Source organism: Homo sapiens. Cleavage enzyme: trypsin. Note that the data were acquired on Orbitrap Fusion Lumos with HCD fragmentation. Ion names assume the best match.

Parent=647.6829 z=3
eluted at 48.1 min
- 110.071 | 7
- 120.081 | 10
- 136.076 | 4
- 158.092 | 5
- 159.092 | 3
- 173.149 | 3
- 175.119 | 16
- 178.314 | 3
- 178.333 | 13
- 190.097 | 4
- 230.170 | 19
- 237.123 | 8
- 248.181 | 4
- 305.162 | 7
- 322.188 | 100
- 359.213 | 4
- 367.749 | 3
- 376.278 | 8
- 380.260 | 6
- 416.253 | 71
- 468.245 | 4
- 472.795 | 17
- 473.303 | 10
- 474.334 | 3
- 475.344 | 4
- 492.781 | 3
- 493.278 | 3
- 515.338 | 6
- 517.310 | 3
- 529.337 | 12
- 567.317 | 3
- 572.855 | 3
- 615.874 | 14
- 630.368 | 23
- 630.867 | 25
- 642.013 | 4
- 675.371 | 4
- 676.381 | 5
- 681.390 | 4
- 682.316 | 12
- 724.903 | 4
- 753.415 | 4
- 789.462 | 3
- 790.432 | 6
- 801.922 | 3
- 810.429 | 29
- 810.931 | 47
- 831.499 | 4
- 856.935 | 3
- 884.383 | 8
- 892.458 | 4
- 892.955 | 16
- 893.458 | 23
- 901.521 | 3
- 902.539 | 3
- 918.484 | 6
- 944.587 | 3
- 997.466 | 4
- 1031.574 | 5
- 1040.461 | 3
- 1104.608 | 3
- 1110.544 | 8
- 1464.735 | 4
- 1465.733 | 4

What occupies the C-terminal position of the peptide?
Arginine [R].

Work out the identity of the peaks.
175.119 is y1 +R | 322.188 is y2 +F | 682.316 is y6 | 884.383 is y8 +SD | 997.466 is y9 +I | 1110.544 is y10 +I | 359.213 is b1 +(tmt)-E | 831.499 is b3 +K(tmt)D | 416.253 is b3^2 | 944.587 is b4 +I | 472.795 is b4^2 | 529.337 is b5^2 +I | 572.855 is b6^2 +S | 630.368 is b7^2 +D | 810.429 is b11^2 | 158.092 is y1-NH3 | 305.162 is y2-NH3 | 801.922 is b11-NH3^2 | 642.013 is precursor-NH3^3 | 120.081 is imm(F) | 230.170 is tag ion | 630.867 is b7^2 isotope | 810.931 is b11^2 isotope

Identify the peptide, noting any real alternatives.
(tmt)-EK(tmt)DIISDTSGDFR
Match confidence: 99%

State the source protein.
Annexin A2 (ANXA2, P07355), residues 156 to 168 (other genes whose proteins hold it: 1).

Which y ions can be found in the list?
y1, y2, y6, y8, y9 and y10.

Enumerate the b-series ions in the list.
b1, b3, b4, b5, b6, b7 and b11.